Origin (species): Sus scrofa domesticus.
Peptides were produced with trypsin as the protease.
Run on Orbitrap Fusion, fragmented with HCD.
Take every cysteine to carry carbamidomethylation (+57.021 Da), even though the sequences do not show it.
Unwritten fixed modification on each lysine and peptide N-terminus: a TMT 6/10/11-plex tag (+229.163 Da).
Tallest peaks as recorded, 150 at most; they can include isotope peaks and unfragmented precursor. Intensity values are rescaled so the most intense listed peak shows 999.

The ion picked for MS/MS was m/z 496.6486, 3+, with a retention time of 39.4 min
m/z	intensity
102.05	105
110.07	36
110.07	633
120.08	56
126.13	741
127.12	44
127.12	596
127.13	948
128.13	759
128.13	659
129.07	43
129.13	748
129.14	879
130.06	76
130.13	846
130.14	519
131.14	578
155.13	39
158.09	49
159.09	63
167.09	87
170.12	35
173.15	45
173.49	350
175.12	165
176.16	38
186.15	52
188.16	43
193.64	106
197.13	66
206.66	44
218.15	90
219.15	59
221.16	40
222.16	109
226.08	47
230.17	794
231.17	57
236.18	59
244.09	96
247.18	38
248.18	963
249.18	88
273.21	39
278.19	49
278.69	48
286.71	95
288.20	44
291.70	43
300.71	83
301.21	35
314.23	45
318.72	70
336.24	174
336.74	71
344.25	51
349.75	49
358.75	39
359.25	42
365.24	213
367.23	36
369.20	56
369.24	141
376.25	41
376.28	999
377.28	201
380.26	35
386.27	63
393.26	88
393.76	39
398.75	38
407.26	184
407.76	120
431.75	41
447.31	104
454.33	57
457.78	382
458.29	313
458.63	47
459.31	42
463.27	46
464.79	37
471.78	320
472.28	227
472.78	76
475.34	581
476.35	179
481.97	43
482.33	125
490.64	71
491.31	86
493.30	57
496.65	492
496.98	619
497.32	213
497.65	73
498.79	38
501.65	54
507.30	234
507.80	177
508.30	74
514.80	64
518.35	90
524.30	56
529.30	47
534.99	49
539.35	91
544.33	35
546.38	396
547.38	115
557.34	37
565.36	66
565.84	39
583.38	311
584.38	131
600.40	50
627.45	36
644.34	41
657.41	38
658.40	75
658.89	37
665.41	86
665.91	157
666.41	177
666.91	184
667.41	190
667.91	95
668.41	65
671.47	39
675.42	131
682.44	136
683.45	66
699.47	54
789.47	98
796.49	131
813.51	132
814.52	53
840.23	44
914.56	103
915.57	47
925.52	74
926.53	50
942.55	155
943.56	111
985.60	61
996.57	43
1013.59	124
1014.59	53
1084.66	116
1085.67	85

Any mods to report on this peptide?
Negative.

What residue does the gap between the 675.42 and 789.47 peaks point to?
Peak-to-peak difference 114.05; matches asparagine (N), residue mass 114.04.

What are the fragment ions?
y1 376.28, y2 475.34, y3 546.38, y4 675.42, y5 789.47, b1 386.27, b1^2+ 193.64, b3 600.40, b3^2+ 300.71, b4 699.47, b5 813.51, b5^2+ 407.26, b6 942.55, b6^2+ 471.78, b7 1013.59, b7^2+ 507.30, y1-NH3 359.25, y4-H2O 657.41, y4-NH3 658.40, y8-H2O 1084.66, b2-NH3 482.33, b3-NH3 583.38, b3-H2O^2+ 291.70, b4-NH3 682.44, b5-NH3 796.49, b5-NH3^2+ 398.75, b6-NH3 925.52, b6-NH3^2+ 463.27, b7-NH3 996.57, b7-NH3^2+ 498.79, a6 914.56, a7 985.60, p-H2O^3+ 490.64, p^3+ 496.65, imm. E 102.05, cleaved tag 230.17, reporter ion 126.13, reporter ion 127.12, reporter ion 127.12, reporter ion 127.13, reporter ion 128.13, reporter ion 128.13, reporter ion 129.13, reporter ion 129.14, reporter ion 130.13, reporter ion 130.14, reporter ion 131.14, cleaved tag isotope 231.17, b3^2+ isotope 301.21, y1 isotope 377.28, b5^2+ isotope 407.76, b6^2+ isotope 472.28, b6^2+ 2nd isotope 472.78, y2 isotope 476.35, p^3+ isotope 496.98, p^3+ 2nd isotope 497.32, p^3+ 3rd isotope 497.65, b7^2+ isotope 507.80, b7^2+ 2nd isotope 508.30, y3 isotope 547.38, b3-NH3 isotope 584.38, b4-NH3 isotope 683.45, b5 isotope 814.52, a6 isotope 915.57, b6-NH3 isotope 926.53, b6 isotope 943.56, b7 isotope 1014.59, y8-H2O isotope 1085.67

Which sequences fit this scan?
#1 RLTVNEAVK | confident

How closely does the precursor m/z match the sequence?
The mass error is +0.2 ppm, as the calculated m/z is 496.6485.

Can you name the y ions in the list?
y1, y2, y3, y4 and y5.

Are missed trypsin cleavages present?
No cut occurred after R1, so the count is 1.